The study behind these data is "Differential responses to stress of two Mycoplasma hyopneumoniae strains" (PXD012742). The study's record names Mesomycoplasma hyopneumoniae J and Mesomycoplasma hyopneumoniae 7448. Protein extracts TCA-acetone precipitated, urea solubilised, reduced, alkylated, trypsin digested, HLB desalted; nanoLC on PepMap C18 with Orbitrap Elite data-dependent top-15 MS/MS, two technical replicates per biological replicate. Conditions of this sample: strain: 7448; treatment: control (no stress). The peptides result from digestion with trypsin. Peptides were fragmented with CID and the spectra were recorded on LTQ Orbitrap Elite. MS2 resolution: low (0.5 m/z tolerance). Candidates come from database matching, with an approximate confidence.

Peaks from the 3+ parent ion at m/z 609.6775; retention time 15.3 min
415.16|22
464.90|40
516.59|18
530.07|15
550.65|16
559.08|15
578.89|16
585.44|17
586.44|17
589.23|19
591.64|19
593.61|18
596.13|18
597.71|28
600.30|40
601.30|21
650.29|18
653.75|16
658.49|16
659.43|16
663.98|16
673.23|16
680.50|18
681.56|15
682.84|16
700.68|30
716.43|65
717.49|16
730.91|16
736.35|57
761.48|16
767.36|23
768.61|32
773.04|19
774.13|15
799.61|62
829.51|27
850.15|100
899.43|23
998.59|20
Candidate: KTGQIQAGDVIDANKIR (prob. 99%)
Error: +5.3 ppm; Share of listed intensity explained: 41%; Cleavages seen: 8 of 16; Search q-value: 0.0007; Observed mass: 1826.011 Da; Order taken from the database: G3-Q4, A7-D9, D12-R17
What each peak is: 415.16 b4+, 464.90 y8++, 586.44 y11++, 650.29 y12++, 716.43 y6+, 717.49 y6+ isotope, 799.61 y15++, 829.51 y7+, 850.15 y16++, 899.43 b9+, 998.59 b10+